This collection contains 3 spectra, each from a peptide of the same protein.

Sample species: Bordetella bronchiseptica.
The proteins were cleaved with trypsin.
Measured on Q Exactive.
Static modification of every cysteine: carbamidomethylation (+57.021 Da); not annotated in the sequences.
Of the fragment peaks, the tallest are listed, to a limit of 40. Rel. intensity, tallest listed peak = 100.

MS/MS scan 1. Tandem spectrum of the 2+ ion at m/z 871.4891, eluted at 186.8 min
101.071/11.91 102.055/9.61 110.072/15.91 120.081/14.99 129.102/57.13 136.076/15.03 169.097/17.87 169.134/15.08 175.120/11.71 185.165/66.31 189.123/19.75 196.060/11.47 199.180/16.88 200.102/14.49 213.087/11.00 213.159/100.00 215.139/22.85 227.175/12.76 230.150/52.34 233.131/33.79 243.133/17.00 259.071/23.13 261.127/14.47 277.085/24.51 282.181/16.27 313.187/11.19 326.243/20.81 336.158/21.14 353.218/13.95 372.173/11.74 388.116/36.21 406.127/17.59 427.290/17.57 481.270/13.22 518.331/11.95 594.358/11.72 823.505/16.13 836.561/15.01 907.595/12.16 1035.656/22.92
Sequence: VLITKPAIAQLEEM[Oxidation]LG (99%)
Peaks accounted for:
immonium Q 101.071
immonium E 102.055
a2 185.165
y2 189.123
b2 213.159
PAI internal 282.181
IAQ internal 313.187
b3 326.243
y3 336.158
PAIA internal 353.218
LEE internal 372.173
EEM[Oxidation]-18 internal 388.116
EEM[Oxidation] internal 406.127
b4 427.290
b10^2 518.331
PAIAQL internal 594.358
b8 836.561
b9 907.595
b10 1035.656

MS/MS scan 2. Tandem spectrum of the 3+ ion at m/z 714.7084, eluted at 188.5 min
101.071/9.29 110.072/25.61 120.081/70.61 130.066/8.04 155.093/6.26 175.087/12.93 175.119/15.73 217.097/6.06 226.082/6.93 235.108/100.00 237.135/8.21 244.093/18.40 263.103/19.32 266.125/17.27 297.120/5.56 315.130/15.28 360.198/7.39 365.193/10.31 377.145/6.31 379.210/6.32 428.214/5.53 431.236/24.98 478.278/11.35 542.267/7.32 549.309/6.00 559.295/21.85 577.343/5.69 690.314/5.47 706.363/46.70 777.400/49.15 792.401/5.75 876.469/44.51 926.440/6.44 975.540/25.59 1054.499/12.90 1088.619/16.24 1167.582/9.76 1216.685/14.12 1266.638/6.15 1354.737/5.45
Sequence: DFNEALVHQIVVAFQANAR (99%)
Peaks accounted for:
immonium Q 101.071
immonium H 110.072
immonium F 120.081
y1 175.119
NE-18 internal 226.082
a2 235.108
VH internal 237.135
NE internal 244.093
b2 263.103
HQ internal 266.125
NEA-18 internal 297.120
NEA internal 315.130
y3 360.198
VHQ internal 365.193
b3 377.145
HQI internal 379.210
NEAL internal 428.214
y4 431.236
LVHQ internal 478.278
y5-17 542.267
y5 559.295
b6 690.314
y6 706.363
y7 777.400
y8 876.469
b8 926.440
y9 975.540
b9 1054.499
y10 1088.619
b10 1167.582
y11 1216.685
b11 1266.638

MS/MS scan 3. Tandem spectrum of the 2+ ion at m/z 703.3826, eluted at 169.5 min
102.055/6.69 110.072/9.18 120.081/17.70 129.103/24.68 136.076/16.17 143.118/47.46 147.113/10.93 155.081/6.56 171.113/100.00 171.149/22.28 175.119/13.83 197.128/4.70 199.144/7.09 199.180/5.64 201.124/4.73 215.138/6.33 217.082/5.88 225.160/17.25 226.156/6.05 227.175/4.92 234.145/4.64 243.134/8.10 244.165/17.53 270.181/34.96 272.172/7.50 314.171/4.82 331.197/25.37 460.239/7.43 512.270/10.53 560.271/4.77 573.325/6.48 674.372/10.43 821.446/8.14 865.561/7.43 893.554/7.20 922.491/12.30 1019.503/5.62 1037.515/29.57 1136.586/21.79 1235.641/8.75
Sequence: VAVVDTFTLESPK (99%)
Peaks accounted for:
immonium E 102.055
immonium F 120.081
y1-18 129.103
a2 143.118
y1 147.113
b2 171.113
VV-28 internal 171.149
TL-18 internal 197.128
VV internal 199.144
TL internal 215.138
DT internal 217.082
y2-18 226.156
LE internal 243.134
y2 244.165
b3 270.181
y3-17 314.171
y3 331.197
y4 460.239
y5 573.325
y6 674.372
y7 821.446
y8 922.491
y9-18 1019.503
y9 1037.515
y10 1136.586
y11 1235.641

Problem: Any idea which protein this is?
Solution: Large ribosomal subunit protein uL4 (rplD, Q7WRC4).

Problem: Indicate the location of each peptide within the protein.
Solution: DFNEALVHQIVVAFQANAR (25-43), VAVVDTFTLESPK (122-134), VLITKPAIAQLEEMLG (190-205).

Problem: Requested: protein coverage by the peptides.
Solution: Out of 205 residues, 48; that is 23%.